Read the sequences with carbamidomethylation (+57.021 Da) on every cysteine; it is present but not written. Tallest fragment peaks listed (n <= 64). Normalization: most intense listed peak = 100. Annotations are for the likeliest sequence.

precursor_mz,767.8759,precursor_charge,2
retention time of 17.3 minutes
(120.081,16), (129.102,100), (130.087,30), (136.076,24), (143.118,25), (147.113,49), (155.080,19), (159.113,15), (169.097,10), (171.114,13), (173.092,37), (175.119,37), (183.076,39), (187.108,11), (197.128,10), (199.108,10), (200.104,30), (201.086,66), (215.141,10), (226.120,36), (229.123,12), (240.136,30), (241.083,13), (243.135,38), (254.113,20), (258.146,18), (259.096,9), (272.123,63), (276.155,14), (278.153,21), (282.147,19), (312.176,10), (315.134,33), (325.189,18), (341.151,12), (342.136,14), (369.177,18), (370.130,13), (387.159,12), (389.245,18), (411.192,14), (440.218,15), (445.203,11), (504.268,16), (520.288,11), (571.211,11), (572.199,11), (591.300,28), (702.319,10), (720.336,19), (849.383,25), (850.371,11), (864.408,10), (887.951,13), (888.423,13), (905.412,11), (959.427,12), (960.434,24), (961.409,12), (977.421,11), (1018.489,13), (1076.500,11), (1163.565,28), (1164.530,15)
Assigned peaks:
  147.113 y1
  276.155 y2
  389.245 y3
  504.268 y4
  591.300 y5
  720.336 y6
  849.383 y7
  1076.500 y9
  1163.565 y10
  201.086 b2
  272.123 b3
  129.102 y1-18
  130.087 y1-17
  258.146 y2-18
  702.319 y6-18
  959.427 y8-18
  960.434 y8-17
  183.076 b2-18
  254.113 b3-18
  440.218 b5-18
  173.092 a2
  143.118 internal-AV-28
  159.113 internal-VS-28
  169.097 internal-VS-18
  171.114 internal-AV
  187.108 internal-VS
  215.141 internal-LE-28
  243.135 internal-LE
Ranked matches:
1. EAAVSVQEESDLEK selected as M+1	highly likely
2. AQDLDKTQDELMK	less likely
Modified residues: none; Calculated monoisotopic mass: 1532.7206 Da; Residues whose order the peaks leave open: E1-A2, V6-Q7

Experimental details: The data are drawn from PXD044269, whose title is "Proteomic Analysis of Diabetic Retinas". Origin (species): Mus musculus. Sample conditions: strain: C57BL/6J; material: retina; extract: global proteome (no glycan enrichment). Proteins were cut into peptides with trypsin. The measurements used LTQ Orbitrap Velos as the mass spectrometer and HCD for fragmentation.